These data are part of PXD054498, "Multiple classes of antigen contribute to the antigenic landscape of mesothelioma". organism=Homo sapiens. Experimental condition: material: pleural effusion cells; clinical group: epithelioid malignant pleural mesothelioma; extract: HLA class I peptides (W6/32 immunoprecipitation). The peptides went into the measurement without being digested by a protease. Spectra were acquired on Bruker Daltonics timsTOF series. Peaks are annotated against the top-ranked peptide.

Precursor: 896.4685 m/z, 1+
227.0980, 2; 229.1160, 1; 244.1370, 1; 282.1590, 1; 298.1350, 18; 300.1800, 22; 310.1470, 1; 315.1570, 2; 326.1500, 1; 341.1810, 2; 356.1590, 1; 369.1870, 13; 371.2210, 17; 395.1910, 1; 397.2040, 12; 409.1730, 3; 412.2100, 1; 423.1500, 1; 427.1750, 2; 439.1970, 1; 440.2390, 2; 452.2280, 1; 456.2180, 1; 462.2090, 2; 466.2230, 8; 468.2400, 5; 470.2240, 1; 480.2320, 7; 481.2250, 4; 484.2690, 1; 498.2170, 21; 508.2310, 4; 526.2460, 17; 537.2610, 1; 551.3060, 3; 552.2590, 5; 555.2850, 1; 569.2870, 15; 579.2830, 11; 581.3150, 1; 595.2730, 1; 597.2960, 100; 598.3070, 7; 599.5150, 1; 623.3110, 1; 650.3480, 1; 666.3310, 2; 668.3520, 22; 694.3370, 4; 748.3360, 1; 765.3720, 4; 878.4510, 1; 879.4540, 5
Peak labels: y3+ = 300.1800, y4+ = 371.2210, y7+ = 668.3520, b2+ = 229.1160, b4+ = 397.2040, b5+ = 526.2460, b6+ = 597.2960, b7+ = 694.3370, b8+ = 765.3720, y7-H2O+ = 650.3480, b5-H2O+ = 508.2310, b6-H2O+ = 579.2830, a6+ = 569.2870, a7+ = 666.3310, precursor-H2O+ = 878.4510, precursor-NH3+ = 879.4540, PE internal = 227.0980, EAP internal = 298.1350, PEAP internal = 395.1910, EAPE internal = 427.1750, PEAPA internal = 466.2230, b6+ isotope = 598.3070
First choice: VEAPEAPAL (prob. 90%)
Precursor mass error: -4.3 ppm; Explained intensity: 75%; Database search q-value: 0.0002; Protein match: Meiotic recombination protein REC8 homolog (REC8, O95072); Species: Homo sapiens; Neutral mass: 895.461 Da; Order not shown by the fragments: V1-E2, A3-P4